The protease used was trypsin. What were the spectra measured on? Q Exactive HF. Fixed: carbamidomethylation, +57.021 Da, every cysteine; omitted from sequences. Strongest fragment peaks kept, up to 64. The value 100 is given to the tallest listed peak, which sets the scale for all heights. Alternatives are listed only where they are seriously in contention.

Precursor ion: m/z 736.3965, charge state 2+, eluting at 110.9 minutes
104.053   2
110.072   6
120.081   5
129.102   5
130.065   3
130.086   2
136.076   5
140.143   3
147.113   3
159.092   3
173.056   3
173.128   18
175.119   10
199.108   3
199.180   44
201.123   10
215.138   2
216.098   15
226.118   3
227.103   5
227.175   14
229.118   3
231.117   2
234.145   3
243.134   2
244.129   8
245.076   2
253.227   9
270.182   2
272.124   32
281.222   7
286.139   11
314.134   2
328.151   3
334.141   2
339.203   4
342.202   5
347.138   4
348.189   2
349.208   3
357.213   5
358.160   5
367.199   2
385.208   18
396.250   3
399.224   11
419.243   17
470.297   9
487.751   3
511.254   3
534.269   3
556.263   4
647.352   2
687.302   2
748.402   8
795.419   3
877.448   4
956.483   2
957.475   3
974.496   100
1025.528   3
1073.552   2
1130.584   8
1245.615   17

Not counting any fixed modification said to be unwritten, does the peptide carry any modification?
No reportable modification.

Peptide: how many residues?
It has 13 residues.

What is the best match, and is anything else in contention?
#1 LIDGVPETLDMLR (0.99)

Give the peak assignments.
104.053 (M immonium), 173.056 (int. DG), 175.119 (y1), 199.108 (int. PE-CO), 199.180 (a2), 201.123 (int. ID-CO), 215.138 (int. TL), 227.103 (int. PE), 227.175 (b2), 229.118 (int. ID), 272.124 (int. DGV), 286.139 (int. IDG), 328.151 (int. PET), 342.202 (b3), 385.208 (int. IDGV), 399.224 (b4), 419.243 (y3), 487.751 (y8(2+)), 534.269 (y4), 556.263 (int. PETLD), 647.352 (y5), 687.302 (int. PETLDM), 748.402 (y6), 877.448 (y7), 956.483 (y8-H2O), 957.475 (y8-NH3), 974.496 (y8), 1130.584 (y10), 1245.615 (y11)
Likely co-fragmented peptide: TNMVMVFGEITTK [z=2] - 147.113 (y1), 216.098 (b2), 347.138 (b3), 349.208 (y3), 795.419 (y7), 1025.528 (y9)